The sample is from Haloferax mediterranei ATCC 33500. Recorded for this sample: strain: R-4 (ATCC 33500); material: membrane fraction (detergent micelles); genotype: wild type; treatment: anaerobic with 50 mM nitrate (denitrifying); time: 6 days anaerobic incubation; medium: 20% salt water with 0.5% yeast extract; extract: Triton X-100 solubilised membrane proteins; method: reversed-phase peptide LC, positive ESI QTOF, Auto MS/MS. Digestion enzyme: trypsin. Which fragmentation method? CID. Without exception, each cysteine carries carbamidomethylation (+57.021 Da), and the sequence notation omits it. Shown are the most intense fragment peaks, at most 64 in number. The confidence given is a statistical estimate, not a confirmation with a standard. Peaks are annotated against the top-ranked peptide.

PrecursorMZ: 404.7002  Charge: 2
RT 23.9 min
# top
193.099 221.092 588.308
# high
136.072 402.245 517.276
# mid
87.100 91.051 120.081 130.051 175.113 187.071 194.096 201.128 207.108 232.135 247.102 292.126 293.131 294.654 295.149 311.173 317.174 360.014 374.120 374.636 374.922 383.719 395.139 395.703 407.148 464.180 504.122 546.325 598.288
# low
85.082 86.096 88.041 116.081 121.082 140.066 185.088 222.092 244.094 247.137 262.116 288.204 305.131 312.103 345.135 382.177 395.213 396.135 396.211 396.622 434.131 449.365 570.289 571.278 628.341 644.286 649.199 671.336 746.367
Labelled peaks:
Imm-L/I 86.096
internal-AD 187.071
a(2) 193.099
b(2) 221.092
internal-ADG 244.094
b(3) 292.126
y(6)++ 294.654
precursor-H2O++ 395.703
y(4) 402.245
b(5) 464.180
y(5) 517.276
y(6)-H2O 570.289
y(6)-NH3 571.278
y(6) 588.308
Top hit: GYADGLGR [probable, 95%]
Modified residues: none
Chemical formula: C34H53N11O12
Calculated mass: 807.3875 Da
Precursor mass error: -2.1 ppm
Intensity explained: 50%
Backbone bonds with an ion: 4 of 7
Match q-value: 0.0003
Organism: Haloferax mediterranei
Observed mass: 807.386 Da
Residues the ladder does not order: G1-Y2, L6-R8